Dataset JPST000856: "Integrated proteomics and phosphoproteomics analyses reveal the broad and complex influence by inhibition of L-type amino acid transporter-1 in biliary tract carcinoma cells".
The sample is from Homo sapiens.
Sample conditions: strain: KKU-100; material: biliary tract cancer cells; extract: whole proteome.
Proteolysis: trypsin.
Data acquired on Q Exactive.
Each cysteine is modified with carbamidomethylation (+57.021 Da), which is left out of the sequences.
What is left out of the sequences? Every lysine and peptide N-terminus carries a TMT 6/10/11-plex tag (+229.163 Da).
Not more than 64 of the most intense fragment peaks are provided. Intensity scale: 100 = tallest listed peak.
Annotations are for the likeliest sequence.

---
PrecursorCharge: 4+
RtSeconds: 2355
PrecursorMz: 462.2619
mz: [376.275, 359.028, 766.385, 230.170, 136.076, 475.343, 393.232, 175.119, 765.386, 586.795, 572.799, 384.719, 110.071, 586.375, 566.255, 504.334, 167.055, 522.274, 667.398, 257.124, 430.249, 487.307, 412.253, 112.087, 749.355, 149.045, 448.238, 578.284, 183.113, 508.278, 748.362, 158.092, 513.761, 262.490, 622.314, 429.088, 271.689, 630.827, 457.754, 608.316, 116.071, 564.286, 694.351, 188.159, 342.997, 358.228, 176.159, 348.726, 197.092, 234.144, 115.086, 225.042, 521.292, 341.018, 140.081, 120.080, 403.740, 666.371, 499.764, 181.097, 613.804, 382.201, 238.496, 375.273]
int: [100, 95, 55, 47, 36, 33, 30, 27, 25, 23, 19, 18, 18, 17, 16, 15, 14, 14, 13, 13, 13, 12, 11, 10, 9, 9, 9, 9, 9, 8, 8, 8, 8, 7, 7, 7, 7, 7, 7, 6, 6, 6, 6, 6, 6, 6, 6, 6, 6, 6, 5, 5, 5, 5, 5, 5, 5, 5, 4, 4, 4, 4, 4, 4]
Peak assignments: 112.09 [imm. R-NH3], 230.17 [intact tag], 262.49 [b4^3], 271.69 [b2^2], 376.28 [y1], 384.72 [b4-NH3^2], 393.23 [b4^2], 457.75 [b5^2], 475.34 [y2], 513.76 [b6-NH3^2], 522.27 [b6^2], 578.28 [b7-NH3^2], 586.38 [y3-NH3], 586.80 [b7^2], 613.80 [b8-NH3^2], 622.31 [b8^2]
Sequences that fit:
1. RRQDEEEAQVK, probability 99%
Modified residues: only the fixed ones; Molecular formula: C71[13C]8H134N22[15N]2O26; Calculated monoisotopic mass: 1845.0110 Da; Bonds covered: 8 of 10; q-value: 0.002; Protein: mRNA export factor GLE1 (GLE1, Q53GS7); Position in protein: 337-347; Precursor neutral mass: 1845.018 Da